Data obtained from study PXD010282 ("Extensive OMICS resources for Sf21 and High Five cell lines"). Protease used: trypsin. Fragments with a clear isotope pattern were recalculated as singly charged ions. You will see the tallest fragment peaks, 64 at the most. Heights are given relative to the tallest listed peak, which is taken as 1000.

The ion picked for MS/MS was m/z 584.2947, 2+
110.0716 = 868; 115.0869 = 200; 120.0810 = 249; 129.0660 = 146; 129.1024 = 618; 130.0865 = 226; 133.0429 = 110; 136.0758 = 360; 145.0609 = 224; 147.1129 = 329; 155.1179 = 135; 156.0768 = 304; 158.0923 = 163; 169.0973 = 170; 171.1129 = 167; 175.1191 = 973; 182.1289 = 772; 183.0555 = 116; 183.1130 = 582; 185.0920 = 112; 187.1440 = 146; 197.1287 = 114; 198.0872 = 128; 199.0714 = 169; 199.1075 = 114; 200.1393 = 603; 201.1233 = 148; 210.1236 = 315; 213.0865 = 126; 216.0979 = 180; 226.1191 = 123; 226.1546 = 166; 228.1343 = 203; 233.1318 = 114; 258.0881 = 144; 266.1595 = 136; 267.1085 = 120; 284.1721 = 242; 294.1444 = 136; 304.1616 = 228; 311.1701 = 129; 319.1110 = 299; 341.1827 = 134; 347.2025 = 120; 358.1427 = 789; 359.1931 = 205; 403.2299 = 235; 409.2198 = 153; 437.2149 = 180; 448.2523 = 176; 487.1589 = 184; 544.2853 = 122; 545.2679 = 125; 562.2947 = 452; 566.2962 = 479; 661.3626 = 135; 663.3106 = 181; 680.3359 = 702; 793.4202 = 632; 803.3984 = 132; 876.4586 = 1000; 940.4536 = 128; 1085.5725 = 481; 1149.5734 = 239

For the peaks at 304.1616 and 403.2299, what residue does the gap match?
The gap amounts to 99.0683; the matching residue is valine (V) at residue mass 99.0684.

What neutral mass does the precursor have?
1166.575 Da, i.e. (m/z − 1.00728) × 2.

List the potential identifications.
1. QVM(ox)LNYVER [near certain]

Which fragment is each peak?
136.08	Imm-Y
158.09	y1-NH3
175.12	y1
200.14	a2
210.12	b2-H2O
228.13	b2
304.16	y2
311.17	b3-CH4SO
358.14	b3-NH3
403.23	y3
566.30	y4
663.31	y5-NH3
680.34	y5
793.42	y6
876.46	y7-CH4SO
940.45	y7

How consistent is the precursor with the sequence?
Compared with the calculated m/z (584.2950), the error amounts to -0.5 ppm.

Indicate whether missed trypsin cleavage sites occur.
No site was missed.

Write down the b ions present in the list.
b2.